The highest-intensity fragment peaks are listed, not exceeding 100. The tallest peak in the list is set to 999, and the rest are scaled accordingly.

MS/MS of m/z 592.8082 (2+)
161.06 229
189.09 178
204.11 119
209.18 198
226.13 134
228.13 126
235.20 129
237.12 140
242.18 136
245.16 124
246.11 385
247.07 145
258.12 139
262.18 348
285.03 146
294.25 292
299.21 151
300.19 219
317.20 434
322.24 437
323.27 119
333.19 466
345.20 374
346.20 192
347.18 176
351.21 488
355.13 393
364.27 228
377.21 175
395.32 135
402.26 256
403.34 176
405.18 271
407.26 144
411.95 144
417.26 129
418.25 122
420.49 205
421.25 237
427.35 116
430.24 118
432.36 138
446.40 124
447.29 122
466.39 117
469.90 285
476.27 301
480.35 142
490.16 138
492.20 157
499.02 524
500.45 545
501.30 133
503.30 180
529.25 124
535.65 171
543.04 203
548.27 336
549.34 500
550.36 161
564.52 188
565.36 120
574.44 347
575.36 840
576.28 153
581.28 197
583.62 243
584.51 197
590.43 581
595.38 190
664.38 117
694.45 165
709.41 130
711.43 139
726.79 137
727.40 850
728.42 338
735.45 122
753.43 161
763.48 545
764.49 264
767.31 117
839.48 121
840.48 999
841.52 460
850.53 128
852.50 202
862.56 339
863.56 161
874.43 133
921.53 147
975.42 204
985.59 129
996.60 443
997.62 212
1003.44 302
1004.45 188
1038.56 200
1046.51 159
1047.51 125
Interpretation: GMGVIHSAVADK
Reliability: confident, 99%
Also possible: -
Backbone bonds with an ion: 11 of 11; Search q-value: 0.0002; Measured neutral mass: 1183.602 Da; Stretches of unproven order: none
Interpreted peaks: y_8 at 840.48, y_7 at 727.40, y_6 at 590.43, y_10 2+ at 499.02, y_3 at 333.19, y_8 isotope at 841.52, y_10 at 996.60, a_4 at 317.20, b_3 at 246.11, b_4 at 345.20, y_2 at 262.18, y_7 isotope at 728.42, a_2 at 161.06, y_10 isotope at 997.62, b_9 at 852.50, b_11 at 1038.56, b_6 at 595.38, y_11 2+ at 564.52, y_5 at 503.30, b_2 at 189.09, b_8 at 753.43, y_9-H2O at 921.53, y_4 at 432.36, y_7-H2O at 709.41, b_3-H2O at 228.13, y_2-NH3 at 245.16, a_5 at 430.24, b_7-H2O at 664.38

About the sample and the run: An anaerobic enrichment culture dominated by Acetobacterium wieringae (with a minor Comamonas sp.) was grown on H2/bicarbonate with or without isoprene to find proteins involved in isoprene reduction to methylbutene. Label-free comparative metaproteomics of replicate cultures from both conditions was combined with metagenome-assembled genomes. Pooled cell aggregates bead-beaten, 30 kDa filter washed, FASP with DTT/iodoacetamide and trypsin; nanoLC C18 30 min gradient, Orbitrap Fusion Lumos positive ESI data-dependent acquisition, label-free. The sample: organism: enrichment culture (Acetobacterium wieringae and Comamonas sp.); material: cells; medium: H2/bicarbonate minimal medium; treatment: no isoprene; time: 10 days. For digestion, trypsin was used. Tandem mass spectra were obtained on Orbitrap Fusion Lumos by means of HCD fragmentation. MS2 resolution: low (0.5 m/z tolerance).